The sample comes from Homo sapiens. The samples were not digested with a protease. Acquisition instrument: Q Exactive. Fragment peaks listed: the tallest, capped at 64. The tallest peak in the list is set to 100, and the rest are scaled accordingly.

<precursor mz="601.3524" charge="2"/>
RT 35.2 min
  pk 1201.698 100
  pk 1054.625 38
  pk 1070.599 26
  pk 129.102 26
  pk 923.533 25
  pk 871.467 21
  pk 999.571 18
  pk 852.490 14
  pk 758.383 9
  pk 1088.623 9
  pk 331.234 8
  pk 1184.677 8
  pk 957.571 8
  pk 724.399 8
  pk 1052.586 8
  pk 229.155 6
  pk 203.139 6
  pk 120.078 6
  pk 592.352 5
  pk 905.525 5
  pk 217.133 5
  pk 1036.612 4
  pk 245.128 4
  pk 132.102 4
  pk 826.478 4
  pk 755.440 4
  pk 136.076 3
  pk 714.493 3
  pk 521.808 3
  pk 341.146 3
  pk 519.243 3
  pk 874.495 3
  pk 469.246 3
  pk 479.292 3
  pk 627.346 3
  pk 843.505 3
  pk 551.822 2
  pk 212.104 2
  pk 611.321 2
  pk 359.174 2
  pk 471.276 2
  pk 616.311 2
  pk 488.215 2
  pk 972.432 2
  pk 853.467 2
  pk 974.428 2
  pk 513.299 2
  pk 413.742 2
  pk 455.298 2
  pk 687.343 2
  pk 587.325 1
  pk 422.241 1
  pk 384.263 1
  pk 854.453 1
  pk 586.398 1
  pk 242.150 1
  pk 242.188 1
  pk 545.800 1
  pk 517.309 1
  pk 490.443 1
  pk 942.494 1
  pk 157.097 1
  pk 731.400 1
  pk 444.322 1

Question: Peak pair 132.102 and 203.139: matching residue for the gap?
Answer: The residue matching the gap of 71.037 is alanine (A), residue mass 71.037.

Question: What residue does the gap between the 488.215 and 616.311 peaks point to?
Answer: The spacing comes out at 128.096. That corresponds to lysine (K), residue mass 128.095.

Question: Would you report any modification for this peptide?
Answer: No modifications to list.

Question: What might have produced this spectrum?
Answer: FPNEKAAIKAL
Probability correct: 99%

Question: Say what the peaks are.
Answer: 132.102 y1; 203.139 y2; 331.234 y3; 444.322 y4; 586.398 y6; 714.493 y7; 957.571 y9; 479.292 y9++; 1054.625 y10; 245.128 b2; 359.174 b3; 488.215 b4; 616.311 b5; 687.343 b6; 758.383 b7; 871.467 b8; 999.571 b9; 1070.599 b10; 1036.612 y10-H2O; 853.467 b8-H2O; 1052.586 b10-H2O; 217.133 a2; 592.352 precursor-H2O++; 1201.698 precursor; 212.104 PN internal; 242.188 IK internal; 341.146 PNE internal; 384.263 KAAI internal

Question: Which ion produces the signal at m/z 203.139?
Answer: The peak at m/z 203.139 comes from y2, that is, the last 2 residues (AL), charge 1+.

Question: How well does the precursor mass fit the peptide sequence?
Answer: The calculated value is m/z 601.3506, and the resulting error is +3.0 ppm.

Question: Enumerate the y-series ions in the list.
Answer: y1, y2, y3, y4, y6, y7, y9 and y10.